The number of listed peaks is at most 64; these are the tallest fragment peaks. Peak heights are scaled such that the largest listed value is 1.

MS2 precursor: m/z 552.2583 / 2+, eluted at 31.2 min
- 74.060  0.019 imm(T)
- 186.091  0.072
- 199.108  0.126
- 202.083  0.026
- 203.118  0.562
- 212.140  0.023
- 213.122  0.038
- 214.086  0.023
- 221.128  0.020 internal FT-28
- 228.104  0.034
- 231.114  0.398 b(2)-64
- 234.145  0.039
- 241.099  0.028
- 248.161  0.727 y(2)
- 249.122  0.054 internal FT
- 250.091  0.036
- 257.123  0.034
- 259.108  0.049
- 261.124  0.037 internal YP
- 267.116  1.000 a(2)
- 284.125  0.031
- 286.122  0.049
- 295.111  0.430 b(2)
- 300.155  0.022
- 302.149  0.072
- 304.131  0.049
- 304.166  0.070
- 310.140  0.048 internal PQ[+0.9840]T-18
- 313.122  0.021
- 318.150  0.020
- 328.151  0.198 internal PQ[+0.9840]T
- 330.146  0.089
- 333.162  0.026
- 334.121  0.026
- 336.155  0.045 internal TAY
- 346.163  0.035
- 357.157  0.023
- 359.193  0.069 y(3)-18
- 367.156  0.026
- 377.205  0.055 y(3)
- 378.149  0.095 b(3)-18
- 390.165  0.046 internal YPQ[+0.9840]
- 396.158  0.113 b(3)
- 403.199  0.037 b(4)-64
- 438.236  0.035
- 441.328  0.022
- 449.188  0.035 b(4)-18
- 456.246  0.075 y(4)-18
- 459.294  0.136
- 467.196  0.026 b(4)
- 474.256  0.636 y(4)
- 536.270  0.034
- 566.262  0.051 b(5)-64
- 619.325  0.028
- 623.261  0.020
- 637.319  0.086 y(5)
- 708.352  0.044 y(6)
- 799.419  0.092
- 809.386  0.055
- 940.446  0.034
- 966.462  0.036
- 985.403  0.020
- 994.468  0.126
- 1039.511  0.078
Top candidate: M[+15.9949]FTAYPQ[+0.9840]TK, fairly confident
Elemental formula: C50H74N10O16S | Monoisotopic mass: 1102.5005 Da | Precursor error: +1.4 ppm | Explained intensity: 65% | Bonds covered: 6 of 8 | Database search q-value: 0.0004 | Measured neutral mass: 1102.502 Da

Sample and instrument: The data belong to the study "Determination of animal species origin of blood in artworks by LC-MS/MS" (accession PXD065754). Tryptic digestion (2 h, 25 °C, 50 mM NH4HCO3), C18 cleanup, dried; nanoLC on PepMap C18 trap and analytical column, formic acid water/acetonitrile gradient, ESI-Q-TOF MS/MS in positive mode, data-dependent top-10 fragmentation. Conditions of this sample: extract: tryptic peptide digest. The enzyme used for digestion was trypsin. Acquired on timsTOF HT.